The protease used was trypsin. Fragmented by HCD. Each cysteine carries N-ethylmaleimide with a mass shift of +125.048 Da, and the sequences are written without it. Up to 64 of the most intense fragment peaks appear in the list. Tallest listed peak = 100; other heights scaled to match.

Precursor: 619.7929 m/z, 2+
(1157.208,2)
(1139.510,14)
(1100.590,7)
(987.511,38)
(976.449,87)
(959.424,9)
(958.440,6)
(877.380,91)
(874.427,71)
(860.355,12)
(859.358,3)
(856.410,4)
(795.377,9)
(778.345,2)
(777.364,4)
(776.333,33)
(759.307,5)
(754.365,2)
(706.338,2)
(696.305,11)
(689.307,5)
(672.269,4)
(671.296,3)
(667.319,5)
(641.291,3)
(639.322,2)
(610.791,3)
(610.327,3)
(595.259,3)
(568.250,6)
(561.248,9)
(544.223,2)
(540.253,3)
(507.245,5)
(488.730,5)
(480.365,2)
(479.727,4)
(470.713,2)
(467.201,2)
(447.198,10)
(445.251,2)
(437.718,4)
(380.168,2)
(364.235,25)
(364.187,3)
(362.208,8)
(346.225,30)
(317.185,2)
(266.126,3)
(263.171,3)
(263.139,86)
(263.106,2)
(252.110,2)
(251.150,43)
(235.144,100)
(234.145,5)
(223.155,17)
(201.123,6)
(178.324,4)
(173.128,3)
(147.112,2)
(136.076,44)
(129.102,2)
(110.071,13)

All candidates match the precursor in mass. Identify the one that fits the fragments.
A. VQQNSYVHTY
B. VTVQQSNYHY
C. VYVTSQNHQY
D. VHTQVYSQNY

C: VYVTSQNHQY. b and y ions matched to peaks: 1 for A, 2 for B, 10 for C and 1 for D.

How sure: 99%
Fragment matches: 447.198 y3, 561.248 y4, 689.307 y5, 776.333 y6, 877.380 y7, 976.449 y8, 488.730 y8(2+), 1139.510 y9, 263.139 b2, 362.208 b3, 672.269 y5-NH3, 759.307 y6-NH3, 860.355 y7-NH3, 958.440 y8-H2O, 959.424 y8-NH3, 479.727 y8-H2O(2+), 235.144 a2, 610.791 parent-H2O(2+), 173.128 internal VT-CO, 201.123 internal VT, 252.110 internal NH, 266.126 internal HQ, 364.187 internal YVT, 380.168 internal QNH, 467.201 internal SQNH, 110.071 immonium H, 136.076 immonium Y